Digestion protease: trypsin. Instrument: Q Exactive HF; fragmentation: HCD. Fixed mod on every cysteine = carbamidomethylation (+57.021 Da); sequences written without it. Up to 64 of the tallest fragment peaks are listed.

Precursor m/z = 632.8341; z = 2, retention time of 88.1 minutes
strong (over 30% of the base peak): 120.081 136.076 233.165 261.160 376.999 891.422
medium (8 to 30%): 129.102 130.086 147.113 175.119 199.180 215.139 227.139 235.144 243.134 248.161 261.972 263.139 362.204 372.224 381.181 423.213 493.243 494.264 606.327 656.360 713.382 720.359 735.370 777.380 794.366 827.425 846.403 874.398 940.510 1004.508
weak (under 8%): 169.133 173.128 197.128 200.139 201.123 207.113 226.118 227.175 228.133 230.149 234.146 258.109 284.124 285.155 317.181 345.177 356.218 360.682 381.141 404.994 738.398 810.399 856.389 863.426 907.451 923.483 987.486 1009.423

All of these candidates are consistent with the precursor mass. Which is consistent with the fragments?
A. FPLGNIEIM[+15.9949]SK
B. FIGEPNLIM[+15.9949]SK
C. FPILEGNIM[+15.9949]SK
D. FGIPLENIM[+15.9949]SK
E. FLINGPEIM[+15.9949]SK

FLINGPEIM[+15.9949]SK (E). b and y ions that find a matching peak: 5 for A, 6 for B, 6 for C, 4 for D and 10 for E.

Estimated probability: 99%
Identified fragments:
147.113 y1
234.146 y2
381.181 y3
494.264 y4
720.359 y6
360.682 y6(2+)
777.380 y7
891.422 y8
1004.508 y9
261.160 b2
129.102 y1-H2O
130.086 y1-NH3
317.181 y3-CH4SO
656.360 y6-CH4SO
713.382 y7-CH4SO
827.425 y8-CH4SO
874.398 y8-NH3
940.510 y9-CH4SO
987.486 y9-NH3
233.165 a2
199.180 int. LI-CO
200.139 int. IN-CO
215.139 int. EI-CO
227.175 int. LI
228.133 int. IN
243.134 int. EI
284.124 int. GPE
285.155 int. ING
120.081 immonium F